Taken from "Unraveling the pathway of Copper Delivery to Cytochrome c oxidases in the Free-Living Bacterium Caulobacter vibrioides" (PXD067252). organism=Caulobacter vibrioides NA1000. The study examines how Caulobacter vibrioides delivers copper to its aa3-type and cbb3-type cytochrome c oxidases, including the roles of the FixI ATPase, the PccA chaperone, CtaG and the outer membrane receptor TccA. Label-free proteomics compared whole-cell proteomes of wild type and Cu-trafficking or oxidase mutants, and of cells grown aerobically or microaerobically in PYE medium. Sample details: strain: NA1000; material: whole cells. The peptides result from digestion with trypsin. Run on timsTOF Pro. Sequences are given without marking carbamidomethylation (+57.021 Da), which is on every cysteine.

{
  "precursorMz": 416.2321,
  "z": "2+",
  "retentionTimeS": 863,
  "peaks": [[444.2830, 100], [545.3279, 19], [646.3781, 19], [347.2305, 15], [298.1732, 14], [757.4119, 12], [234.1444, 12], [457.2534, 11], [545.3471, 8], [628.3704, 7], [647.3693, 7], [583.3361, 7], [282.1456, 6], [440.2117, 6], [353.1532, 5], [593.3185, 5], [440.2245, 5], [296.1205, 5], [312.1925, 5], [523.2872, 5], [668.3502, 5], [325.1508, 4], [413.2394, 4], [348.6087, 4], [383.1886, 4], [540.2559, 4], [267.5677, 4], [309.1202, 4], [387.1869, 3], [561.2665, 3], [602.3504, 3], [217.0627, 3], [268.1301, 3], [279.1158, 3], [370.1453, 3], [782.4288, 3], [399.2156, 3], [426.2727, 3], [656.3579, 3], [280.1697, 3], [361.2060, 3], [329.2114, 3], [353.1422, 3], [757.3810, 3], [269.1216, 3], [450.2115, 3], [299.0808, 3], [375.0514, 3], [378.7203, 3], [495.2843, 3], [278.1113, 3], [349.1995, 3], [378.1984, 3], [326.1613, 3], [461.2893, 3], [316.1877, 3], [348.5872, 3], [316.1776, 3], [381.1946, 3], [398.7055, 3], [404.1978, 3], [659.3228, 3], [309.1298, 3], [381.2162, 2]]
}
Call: GQTTPISK (confidence 99%)
Mods: none; Precursor error: -0.2 ppm; Share of listed intensity explained: 49%; Bond coverage: 5 of 7; From protein: TonB-dependent outer membrane receptor (CCNA_01155, A0A0H3C8S1); Location: 485-492; Neutral mass: 830.450 Da; Residues the ladder does not order: G1-Q2, S7-K8
Ions assigned:
- 234.1444: y2
- 269.1216: b3-H2O
- 312.1925: internal TPI
- 347.2305: y3
- 378.7203: y7-H2O 2+
- 413.2394: internal TTPI
- 426.2727: y4-H2O
- 444.2830: y4
- 545.3279: y5
- 628.3704: y6-H2O
- 646.3781: y6
- 757.4119: y7-NH3